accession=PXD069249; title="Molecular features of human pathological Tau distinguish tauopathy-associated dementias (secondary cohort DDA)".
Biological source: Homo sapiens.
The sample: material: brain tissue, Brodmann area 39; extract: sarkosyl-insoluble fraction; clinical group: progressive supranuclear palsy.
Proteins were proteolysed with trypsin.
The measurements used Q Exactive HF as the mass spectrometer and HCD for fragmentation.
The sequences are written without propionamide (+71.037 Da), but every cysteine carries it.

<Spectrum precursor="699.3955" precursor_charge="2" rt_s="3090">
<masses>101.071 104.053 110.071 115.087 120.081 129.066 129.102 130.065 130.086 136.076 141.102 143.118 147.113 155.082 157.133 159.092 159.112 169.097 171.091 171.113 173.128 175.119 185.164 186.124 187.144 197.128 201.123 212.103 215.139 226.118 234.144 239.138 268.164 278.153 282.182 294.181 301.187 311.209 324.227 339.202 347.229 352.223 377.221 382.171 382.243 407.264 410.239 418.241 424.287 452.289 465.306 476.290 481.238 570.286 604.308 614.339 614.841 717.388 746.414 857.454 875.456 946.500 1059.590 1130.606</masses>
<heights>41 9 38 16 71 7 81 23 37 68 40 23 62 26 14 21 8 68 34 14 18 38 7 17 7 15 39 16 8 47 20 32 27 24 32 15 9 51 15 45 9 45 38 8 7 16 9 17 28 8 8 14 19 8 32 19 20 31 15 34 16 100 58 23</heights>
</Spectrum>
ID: LGPALAT[Formyl]GNVVVMK [90%]
Chemical formula: C62H108N16O18S; Calculated mass: 1396.7748 Da; Mass error: +1.2 ppm; Matched intensity: 45%; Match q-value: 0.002; Stretches of unproven order: L1-G2, G8-V10
Annotation:
Imm-M: 104.053
y1-H2O: 129.102
y1-NH3: 130.086
a2: 143.118
y1: 147.113
b2: 171.113
int. GPA: 226.118
b3: 268.164
y2: 278.153
int. PAL: 282.182
a4: 311.209
b4: 339.202
y3: 377.221
b5: 452.289
y4: 476.290
y12^2: 614.339
y12^2 iso1: 614.841
y7: 746.414
y8-H2O: 857.454
y8: 875.456
y9: 946.500
y10: 1059.590
y11: 1130.606